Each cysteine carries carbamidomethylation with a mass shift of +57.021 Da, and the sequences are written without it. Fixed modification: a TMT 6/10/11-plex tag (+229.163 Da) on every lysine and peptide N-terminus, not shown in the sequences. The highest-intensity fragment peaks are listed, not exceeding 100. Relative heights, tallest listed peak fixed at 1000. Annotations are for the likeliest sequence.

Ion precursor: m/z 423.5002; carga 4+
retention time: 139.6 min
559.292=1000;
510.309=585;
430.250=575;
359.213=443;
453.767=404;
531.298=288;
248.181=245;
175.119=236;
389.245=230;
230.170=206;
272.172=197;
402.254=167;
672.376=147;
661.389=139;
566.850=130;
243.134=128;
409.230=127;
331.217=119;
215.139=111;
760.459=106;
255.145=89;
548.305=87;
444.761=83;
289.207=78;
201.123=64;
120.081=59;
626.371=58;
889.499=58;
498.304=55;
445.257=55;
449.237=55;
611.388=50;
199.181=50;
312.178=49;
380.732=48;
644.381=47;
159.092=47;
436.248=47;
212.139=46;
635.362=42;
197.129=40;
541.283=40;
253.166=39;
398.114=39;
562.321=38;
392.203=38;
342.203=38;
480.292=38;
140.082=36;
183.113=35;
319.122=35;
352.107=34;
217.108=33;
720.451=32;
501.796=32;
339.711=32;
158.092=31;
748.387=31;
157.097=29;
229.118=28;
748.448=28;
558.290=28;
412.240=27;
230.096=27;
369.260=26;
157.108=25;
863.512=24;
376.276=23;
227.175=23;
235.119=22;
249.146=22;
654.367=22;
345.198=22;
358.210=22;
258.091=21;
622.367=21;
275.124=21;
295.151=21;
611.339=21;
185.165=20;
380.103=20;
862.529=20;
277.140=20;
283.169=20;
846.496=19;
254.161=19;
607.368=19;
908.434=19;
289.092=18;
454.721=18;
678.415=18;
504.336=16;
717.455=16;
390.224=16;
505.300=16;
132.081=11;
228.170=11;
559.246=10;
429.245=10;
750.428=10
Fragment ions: {"175.119": "y1 +R", "272.172": "y2 +P", "409.230": "y3 +H", "283.169": "y4^2 +R", "678.415": "y5 +L", "339.711": "y5^2", "389.245": "y6^2 +V", "453.767": "y7^2 +E", "510.309": "y8^2 +L", "566.850": "y9^2 +I", "359.213": "b1 +E", "430.250": "b2 +A", "559.292": "b3 +E", "672.376": "b4 +I", "157.108": "y1-H2O", "158.092": "y1-NH3", "254.161": "y2-H2O", "255.145": "y2-NH3", "392.203": "y3-NH3", "548.305": "y4-NH3", "661.389": "y5-NH3", "760.459": "y6-NH3", "380.732": "y6-NH3^2", "889.499": "y7-NH3", "444.761": "y7-H2O^2", "445.257": "y7-NH3^2", "501.796": "y8-NH3^2", "622.367": "y10-H2O^2", "412.240": "b2-H2O", "541.283": "b3-H2O", "654.367": "b4-H2O", "750.428": "b11-NH3^2", "331.217": "a1", "402.254": "a2", "531.298": "a3", "644.381": "a4", "199.181": "int(IL-CO)", "201.123": "int(EV-CO)", "215.139": "int(EI-CO)", "227.175": "int(IL)", "229.118": "int(EV)", "235.119": "int(HP)", "243.134": "int(EI)", "342.203": "int(LEV)", "369.260": "int(VLR)", "498.304": "int(EVLR)", "230.170": "intact tag"}
Assignment: EAEILEVLRHPR
Chance of being right: 99%
Modifications: only the fixed ones | Chemical formula: C72[13C]4H128N21[15N]O21 | Intensity explained: 78% | Bond coverage: 11 of 11 | Protein match: Oxygen-dependent coproporphyrinogen-III oxidase, mitochondrial (CPOX, P36551) | Species: Homo sapiens | Precursor neutral mass: 1689.972 Da | Stretches of unproven order: none

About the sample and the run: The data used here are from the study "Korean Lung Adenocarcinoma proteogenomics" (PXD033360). Organism(s): Homo sapiens. The sample: material: lung tissue; clinical group: never-smoker lung adenocarcinoma without EGFR or ALK alteration; extract: tryptic peptides, high-pH reversed-phase fraction, global proteome; fraction: 19. Proteolysis was carried out with trypsin. Acquisition details: instrument Q Exactive, fragmentation HCD.